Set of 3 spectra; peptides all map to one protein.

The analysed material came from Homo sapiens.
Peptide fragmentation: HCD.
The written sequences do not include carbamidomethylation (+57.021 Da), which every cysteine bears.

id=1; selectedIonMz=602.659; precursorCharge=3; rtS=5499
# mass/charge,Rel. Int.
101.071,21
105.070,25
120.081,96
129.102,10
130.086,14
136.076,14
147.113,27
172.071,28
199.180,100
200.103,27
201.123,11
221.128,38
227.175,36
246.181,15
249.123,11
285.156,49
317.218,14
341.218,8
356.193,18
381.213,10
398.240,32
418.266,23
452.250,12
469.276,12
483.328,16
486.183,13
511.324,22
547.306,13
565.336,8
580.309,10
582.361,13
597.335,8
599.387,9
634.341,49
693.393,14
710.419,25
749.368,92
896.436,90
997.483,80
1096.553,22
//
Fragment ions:
mz,ion
101.071,imm Q
120.081,imm F
129.102,y(1)-H2O
130.086,y(1)-NH3
147.113,y(1)
172.071,int NG
199.180,a(2)
200.103,int AQ
201.123,y(4)-NH3++
221.128,int TF-CO
227.175,b(2)
246.181,y(2)
249.123,int TF
285.156,int ING
317.218,y(3)
341.218,b(3)
356.193,int NGIA
381.213,b(4)-NH3
398.240,b(4)
418.266,y(4)
483.328,a(5)
511.324,b(5)
547.306,y(5)
565.336,b(6)-NH3
582.361,b(6)
634.341,y(6)
693.393,b(7)-NH3
710.419,b(7)
749.368,y(7)
896.436,y(8)
997.483,y(9)
1096.553,y(10)
Hits:
1) LINGIAQVTFDSETAVK - near certain, 99%

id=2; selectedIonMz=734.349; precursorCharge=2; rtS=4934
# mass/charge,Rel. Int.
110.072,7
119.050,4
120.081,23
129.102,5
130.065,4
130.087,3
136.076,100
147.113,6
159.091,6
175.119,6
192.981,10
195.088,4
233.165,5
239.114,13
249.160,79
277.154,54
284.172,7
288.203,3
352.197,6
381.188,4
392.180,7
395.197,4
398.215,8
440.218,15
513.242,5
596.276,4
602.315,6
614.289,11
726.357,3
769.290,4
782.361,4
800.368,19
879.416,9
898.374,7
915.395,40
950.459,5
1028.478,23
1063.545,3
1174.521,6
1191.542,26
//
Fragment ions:
mz,ion
110.072,imm H
129.102,y(1)-H2O
130.087,y(1)-NH3
136.076,imm Y
147.113,y(1)
159.091,imm W
249.160,a(2)
277.154,b(2)
284.172,y(2)
381.188,y(3)-NH3
392.180,int YID
398.215,y(3)
440.218,b(3)
513.242,y(4)
596.276,y(9)++
614.289,y(5)
782.361,y(6)-H2O
800.368,y(6)
898.374,y(7)-NH3
915.395,y(7)
1028.478,y(8)
1174.521,y(9)-NH3
1191.542,y(9)
Hits:
1) YLYIDWTDNHK - near certain, 99%

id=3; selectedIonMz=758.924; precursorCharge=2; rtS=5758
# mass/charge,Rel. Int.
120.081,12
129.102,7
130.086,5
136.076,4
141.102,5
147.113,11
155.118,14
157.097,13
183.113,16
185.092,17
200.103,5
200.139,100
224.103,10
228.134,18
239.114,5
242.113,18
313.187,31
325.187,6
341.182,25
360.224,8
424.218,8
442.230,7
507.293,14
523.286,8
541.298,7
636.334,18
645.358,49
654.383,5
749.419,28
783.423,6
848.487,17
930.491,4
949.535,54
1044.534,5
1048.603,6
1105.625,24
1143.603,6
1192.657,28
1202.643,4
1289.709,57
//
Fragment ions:
mz,ion
120.081,imm F
129.102,y(1)-H2O
130.086,y(1)-NH3
147.113,y(1)
157.097,int GV
185.092,int PS
200.139,a(2)
224.103,int PSG-H2O
228.134,b(2)
242.113,int PSG
325.187,b(3)
341.182,int PSGV
360.224,y(3)
442.230,int PSGVT
507.293,y(4)
541.298,int PSGVTV
636.334,y(5)
645.358,y(12)++
749.419,y(6)
848.487,y(7)
949.535,y(8)
1048.603,y(9)
1105.625,y(10)
1192.657,y(11)
1289.709,y(12)
Hits:
1) NLPSGVTVLEFNVK - near certain, 99%

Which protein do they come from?
Complement C5 (C5, P01031).